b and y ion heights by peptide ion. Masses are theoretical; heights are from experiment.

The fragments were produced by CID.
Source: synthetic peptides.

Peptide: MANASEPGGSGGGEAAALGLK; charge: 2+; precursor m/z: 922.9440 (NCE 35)
260.197:1% [y2]
317.128:3% [b3]
317.218:3% [y3]
388.165:2% [b4]
430.302:2% [y4]
443.753:1% [y10^2]
472.264:1% [y11^2]
475.197:1% [b5]
501.340:2% [y5]
544.291:1% [y13^2]
572.377:2% [y6]
572.801:2% [y14^2]
604.240:11% [b6]
621.328:5% [y15^2]
643.414:2% [y7]
685.849:1% [y16^2]
701.292:1% [b7]
729.365:1% [y17^2]
758.314:1% [b8]
764.884:2% [y18^2]
772.456:1% [y8]
815.335:1% [b9]
829.478:1% [y9]
886.499:2% [y10]
902.367:2% [b10]
943.521:7% [y11]
959.389:1% [b11]
1016.410:1% [b12]
1030.553:4% [y12]
1073.432:1% [b13]
1087.574:3% [y13]
1144.596:2% [y14]
1202.474:1% [b14]
1241.648:100% [y15]
1273.511:1% [b15]
1344.548:2% [b16]
1370.691:6% [y16]
1415.586:2% [b17]
1457.723:5% [y17]
1528.670:4% [b18]
1528.760:4% [y18]
1585.691:1% [b19]
1642.803:1% [y19]
1698.775:1% [b20]
1713.840:1% [y20]

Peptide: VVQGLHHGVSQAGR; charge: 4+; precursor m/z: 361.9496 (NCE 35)
152.092:7% [y3^2]
175.119:2% [y1]
199.144:29% [b2]
216.122:6% [y4^2]
232.140:59% [y2]
257.814:1% [b7^3]
259.638:16% [y5^2]
303.178:100% [y3]
309.172:1% [y6^2]
309.843:17% [b9^3]
316.830:1% [y9^3]
317.687:1% [b6^2]
327.203:3% [b3]
337.683:1% [y7^2]
338.854:32% [b10^3]
354.525:1% [y10^3]
381.540:43% [b11^3]
384.224:1% [b4]
386.217:5% [b7^2]
405.219:60% [b12^3]
414.727:17% [b8^2]
416.218:69% [y12^3]
424.227:9% [b13^3]
431.236:9% [y4]
449.241:30% [y13^3]
464.262:79% [b9^2]
474.742:1% [y9^2]
507.778:32% [b10^2]
518.268:4% [y5]
531.284:1% [y10^2]
559.794:1% [y11^2]
571.807:89% [b11^2]
607.325:1% [b12^2]
617.337:1% [y6]
623.824:1% [y12^2]
634.367:1% [b6]
673.358:1% [y13^2]
674.358:1% [y7]
771.426:1% [b7]
811.417:1% [y8]
828.448:1% [b8]
927.516:1% [b9]

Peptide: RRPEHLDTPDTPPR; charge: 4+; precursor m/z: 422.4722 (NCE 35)
137.426:1% [b3^3]
157.108:1% [b2^2]
175.119:4% [y1]
180.440:1% [b4^3]
185.116:8% [y3^2]
235.640:5% [y4^2]
263.821:1% [b6^3]
270.156:1% [b4^2]
272.172:7% [y2]
293.153:1% [y5^2]
302.163:8% [b7^3]
313.210:1% [b2]
335.846:21% [b8^3]
338.686:3% [b5^2]
341.680:22% [y6^2]
368.197:7% [b9^3]
369.224:28% [y3]
383.528:8% [y10^3]
392.203:6% [y7^2]
395.228:5% [b6^2]
410.262:2% [b3]
426.542:1% [y11^3]
440.221:51% [b11^3]
452.741:17% [b7^2]
470.272:13% [y4]
472.572:2% [b12^3]
503.265:100% [b8^2]
504.923:5% [b13^3]
506.259:6% [y9^2]
539.305:2% [b4]
551.791:3% [b9^2]
585.299:8% [y5]
609.305:16% [b10^2]
639.310:1% [y11^2]
659.829:5% [b11^2]
676.364:3% [b5]
682.352:3% [y6]
687.836:1% [y12^2]
708.355:1% [b12^2]
783.400:1% [y7]
789.448:1% [b6]
904.475:1% [b7]

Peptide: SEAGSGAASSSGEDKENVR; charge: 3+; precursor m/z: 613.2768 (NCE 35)
175.119:1% [y1]
217.082:11% [b2]
259.140:1% [y4^2]
274.187:1% [y2]
288.119:4% [b3]
323.188:1% [y5^2]
345.140:1% [b4]
380.701:1% [y6^2]
388.230:1% [y3]
432.173:2% [b5]
445.222:1% [y7^2]
473.733:1% [y8^2]
489.194:1% [b6]
517.249:1% [y9^2]
517.273:1% [y4]
560.231:1% [b7]
604.281:7% [y11^2]
631.268:1% [b8]
639.800:8% [y12^2]
645.368:1% [y5]
661.279:1% [b15^2]
675.318:4% [y13^2]
703.829:16% [y14^2]
718.300:1% [b9]
725.800:1% [b16^2]
747.345:9% [y15^2]
760.395:1% [y6]
775.856:31% [y16^2]
805.332:1% [b10]
811.374:100% [y17^2]
832.356:1% [b18^2]
889.437:1% [y7]
892.364:1% [b11]
946.459:1% [y8]
949.386:1% [b12]
1078.428:1% [b13]
1120.523:1% [y10]
1207.555:1% [y11]
1349.629:1% [y13]

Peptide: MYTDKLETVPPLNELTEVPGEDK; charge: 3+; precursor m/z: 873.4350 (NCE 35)
262.140:1% [y2]
273.132:1% [y5^2]
295.111:1% [b2]
376.686:1% [b6^2]
387.187:1% [y7^2]
391.182:1% [y3]
396.159:1% [b3]
437.711:1% [y8^2]
441.207:1% [b7^2]
448.204:1% [y4]
491.731:1% [b8^2]
494.253:1% [y9^2]
511.186:1% [b4]
541.265:1% [b9^2]
545.257:14% [y5]
558.775:1% [y10^2]
589.792:1% [b10^2]
615.796:1% [y11^2]
638.318:1% [b11^2]
639.281:1% [b5]
644.325:5% [y6]
672.338:1% [y12^2]
720.864:1% [y13^2]
752.365:2% [b6]
769.391:100% [y14^2]
773.368:3% [y7]
816.403:2% [b14^2]
818.925:4% [y15^2]
881.407:1% [b7]
923.469:2% [b16^2]
933.970:1% [y17^2]
982.455:2% [b8]
987.499:4% [y9]
987.990:4% [b17^2]
990.512:1% [y18^2]
1037.524:7% [b18^2]
1054.560:1% [y19^2]
1081.523:41% [b9]
1114.561:1% [b20^2]
1116.542:1% [y10]
1162.597:2% [y21^2]
1178.576:1% [b10]
1230.585:2% [y11]
1236.596:1% [b22^2]
1275.629:1% [b11]
1343.669:1% [y12]
1388.713:1% [b12]
1440.722:1% [y13]
1502.756:1% [b13]
1537.774:2% [y14]
1980.017:1% [y18]

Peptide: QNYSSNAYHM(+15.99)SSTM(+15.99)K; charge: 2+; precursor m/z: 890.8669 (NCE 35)
294.148:7% [y2]
395.196:7% [y3]
406.172:11% [b3]
427.181:1% [y7^2]
482.228:22% [y4]
493.204:3% [b4]
533.223:1% [b9^2]
544.231:2% [y9^2]
569.260:35% [y5]
580.236:5% [b5]
601.252:9% [y10^2]
644.768:24% [y11^2]
650.257:6% [b11^2]
688.284:30% [y12^2]
694.279:7% [b6]
716.295:54% [y6]
744.296:13% [b13^2]
765.316:8% [b7]
769.816:44% [y13^2]
817.814:68% [b14^2]
826.838:90% [y14^2]
853.354:100% [y7]
928.380:14% [b8]
1016.418:70% [y8]
1065.438:20% [b9]
1087.455:32% [y9]
1201.498:32% [y10]
1212.474:21% [b10]
1288.530:27% [y11]
1299.506:5% [b11]
1375.562:28% [y12]
1386.538:5% [b12]
1487.586:3% [b13]
1538.625:13% [y13]
1652.668:1% [y14]

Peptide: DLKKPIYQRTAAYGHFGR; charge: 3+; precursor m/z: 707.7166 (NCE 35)
229.118:1% [b2]
232.140:1% [y2]
243.158:1% [b4^2]
287.148:1% [y5^2]
348.226:1% [b6^2]
357.213:1% [b3]
368.680:1% [y6^2]
379.209:1% [y3]
404.198:1% [y7^2]
485.308:3% [b4]
490.241:1% [y9^2]
516.268:1% [y4]
568.291:1% [y10^2]
571.838:1% [b9^2]
573.289:1% [y5]
582.361:1% [b5]
632.321:18% [y11^2]
657.880:1% [b11^2]
693.399:1% [b12^2]
695.445:1% [b6]
713.852:1% [y12^2]
736.353:1% [y6]
770.394:3% [y13^2]
774.930:1% [b13^2]
803.441:2% [b14^2]
807.390:2% [y7]
818.921:100% [y14^2]
858.508:1% [b7]
871.970:1% [b15^2]
878.427:1% [y8]
882.968:58% [y15^2]
945.505:1% [b16^2]
947.016:6% [y16^2]
974.015:1% [b17^2]
979.474:2% [y9]
986.567:1% [b8]
1135.576:1% [y10]
1142.668:1% [b9]
1243.716:1% [b10]
1263.634:1% [y11]
1314.753:1% [b11]
1385.790:1% [b12]
1426.698:1% [y12]
1539.781:1% [y13]
1605.875:1% [b14]

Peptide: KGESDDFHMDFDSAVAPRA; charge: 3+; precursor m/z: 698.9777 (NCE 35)
246.156:2% [y2]
257.161:1% [y5^2]
259.116:1% [b5^2]
315.166:2% [b3]
336.195:1% [y7^2]
343.209:22% [y3]
390.164:1% [b7^2]
402.198:1% [b4]
414.246:50% [y4]
458.693:39% [b8^2]
467.243:1% [y9^2]
513.314:63% [y5]
517.225:10% [b5]
524.214:17% [b9^2]
524.757:17% [y10^2]
581.727:100% [b10^2]
584.352:33% [y6]
590.277:2% [y11^2]
632.252:72% [b6]
655.261:33% [b11^2]
658.806:15% [y12^2]
671.383:79% [y7]
712.775:61% [b12^2]
732.340:74% [y13^2]
756.291:31% [b13^2]
779.321:28% [b7]
786.410:44% [y8]
789.854:7% [y14^2]
791.809:57% [b14^2]
841.344:54% [b15^2]
847.367:9% [y15^2]
876.862:33% [b16^2]
890.883:11% [y16^2]
916.380:25% [b8]
925.388:3% [b17^2]
933.479:43% [y9]
955.405:10% [y17^2]
983.915:90% [y18^2]
1003.439:2% [b18^2]
1047.420:3% [b9]
1048.506:43% [y10]
1162.447:3% [b10]
1179.546:33% [y11]
1309.515:1% [b11]
1316.605:1% [y12]
1424.542:1% [b12]
1463.674:1% [y13]
1578.701:1% [y14]
1582.611:1% [b14]
1681.680:1% [b15]
1780.760:1% [y16]

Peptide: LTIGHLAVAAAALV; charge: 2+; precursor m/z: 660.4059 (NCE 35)
215.139:1% [b2]
231.170:5% [y2]
302.207:2% [y3]
328.223:2% [b3]
373.245:3% [y4]
385.245:1% [b4]
403.250:3% [b8^2]
444.282:3% [y5]
468.287:1% [y10^2]
474.287:2% [b10^2]
509.806:11% [b11^2]
515.319:5% [y6]
522.303:2% [b5]
545.324:92% [b12^2]
601.866:100% [b13^2]
603.864:10% [y13^2]
614.387:5% [y7]
635.388:2% [b6]
685.424:1% [y8]
706.425:2% [b7]
798.508:1% [y9]
805.493:6% [b8]
876.530:4% [b9]
935.567:1% [y10]
947.567:8% [b10]
992.589:2% [y11]
1018.604:8% [b11]
1089.641:17% [b12]
1105.673:2% [y12]
1202.726:2% [b13]
1206.720:1% [y13]